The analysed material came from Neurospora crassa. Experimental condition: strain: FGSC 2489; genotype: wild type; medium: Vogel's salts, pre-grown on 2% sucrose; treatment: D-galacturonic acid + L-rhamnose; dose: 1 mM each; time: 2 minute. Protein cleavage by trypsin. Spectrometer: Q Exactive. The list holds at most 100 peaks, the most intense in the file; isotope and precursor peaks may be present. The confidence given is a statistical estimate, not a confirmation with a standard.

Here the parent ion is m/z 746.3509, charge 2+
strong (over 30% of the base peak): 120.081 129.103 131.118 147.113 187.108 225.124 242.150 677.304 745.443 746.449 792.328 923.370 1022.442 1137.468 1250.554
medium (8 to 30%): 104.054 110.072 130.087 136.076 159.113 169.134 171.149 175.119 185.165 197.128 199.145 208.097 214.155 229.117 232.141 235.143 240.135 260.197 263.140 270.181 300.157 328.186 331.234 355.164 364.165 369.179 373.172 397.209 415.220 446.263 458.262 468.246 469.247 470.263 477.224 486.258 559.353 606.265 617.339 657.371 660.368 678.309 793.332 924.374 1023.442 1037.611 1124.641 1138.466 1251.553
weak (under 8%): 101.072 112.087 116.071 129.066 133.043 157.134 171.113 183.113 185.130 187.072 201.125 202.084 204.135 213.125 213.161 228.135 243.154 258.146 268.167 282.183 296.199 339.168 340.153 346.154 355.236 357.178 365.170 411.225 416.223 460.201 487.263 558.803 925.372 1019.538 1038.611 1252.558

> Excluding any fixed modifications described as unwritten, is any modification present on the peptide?
No, there is none to report.

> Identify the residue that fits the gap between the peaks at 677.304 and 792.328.
Gap: 115.024 | Match: aspartate (D) | Residue mass: 115.027

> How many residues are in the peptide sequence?
Its length is 13 residues.

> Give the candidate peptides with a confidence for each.
#1 LQLDVMDAENMGR, 99%

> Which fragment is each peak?
y1 175.12, y2 232.14, y4 477.22, y5 606.27, y6 677.30, y7 792.33, y8 923.37, y9 1022.44, y10 1137.47, y11 1250.55, b2 242.15, b3 355.24, b4 470.26, y3-NH3 346.15, y4-NH3 460.20, b2-NH3 225.12, a2 214.16, int. LDV 328.19, int. QLD 357.18, imm. Q 101.07, imm. M 104.05, imm. R-NH3 112.09, b2 13C 243.15, y6 13C 678.31, y7 13C 793.33, y8 13C 924.37, y8 13C2 925.37, y9 13C 1023.44, y10 13C 1138.47, y11 13C 1251.55, y11 13C2 1252.56

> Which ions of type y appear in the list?
y1, y2, y4, y5, y6, y7, y8, y9, y10 and y11.

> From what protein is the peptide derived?
Transmembrane protein (NCU03263, Q7SEG5), residues 794 to 806.

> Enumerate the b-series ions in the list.
b2, b3 and b4.

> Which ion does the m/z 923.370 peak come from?
The peak at m/z 923.370 is the ion y8, which here means the last 8 residues (MDAENMGR), charge 1+.